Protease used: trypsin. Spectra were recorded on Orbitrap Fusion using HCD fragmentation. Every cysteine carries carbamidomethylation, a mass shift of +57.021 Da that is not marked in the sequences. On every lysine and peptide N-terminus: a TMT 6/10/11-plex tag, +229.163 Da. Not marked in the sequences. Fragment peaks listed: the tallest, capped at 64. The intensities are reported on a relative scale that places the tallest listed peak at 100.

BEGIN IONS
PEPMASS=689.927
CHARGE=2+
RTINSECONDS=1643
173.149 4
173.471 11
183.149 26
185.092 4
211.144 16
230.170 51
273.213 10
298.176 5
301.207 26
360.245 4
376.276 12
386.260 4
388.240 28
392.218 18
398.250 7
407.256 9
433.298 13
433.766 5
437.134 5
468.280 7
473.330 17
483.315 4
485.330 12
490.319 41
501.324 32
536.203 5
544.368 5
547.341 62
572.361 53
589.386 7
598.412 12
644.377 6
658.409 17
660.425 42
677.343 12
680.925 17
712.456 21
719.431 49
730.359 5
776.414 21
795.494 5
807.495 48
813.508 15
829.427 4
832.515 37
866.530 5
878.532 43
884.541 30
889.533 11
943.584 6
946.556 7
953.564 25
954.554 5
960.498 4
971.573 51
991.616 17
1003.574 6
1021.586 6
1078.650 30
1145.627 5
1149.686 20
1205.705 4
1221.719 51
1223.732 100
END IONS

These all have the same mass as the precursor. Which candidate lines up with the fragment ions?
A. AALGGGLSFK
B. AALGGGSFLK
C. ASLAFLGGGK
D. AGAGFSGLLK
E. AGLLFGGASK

Option C.

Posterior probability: 0.99
Annotated peaks: 547.341 [y4] | 572.361 [b4] | 230.170 [cleaved tag] | 719.431 [b5] | 807.495 [y6] | 878.532 [y7] | 660.425 [y5] | 490.319 [y3] | 832.515 [b6] | 501.324 [b3] | 1078.650 [y9] | 388.240 [b2] | 301.207 [b1] | 680.925 [prec-18^2+] | 473.330 [a3] | 991.616 [y8] | 433.298 [y2] | 376.276 [y1] | 889.533 [b7] | 273.213 [a1] | 946.556 [b8] | 1003.574 [b9] | 544.368 [a4] | 483.315 [b3-18] | 360.245 [a2]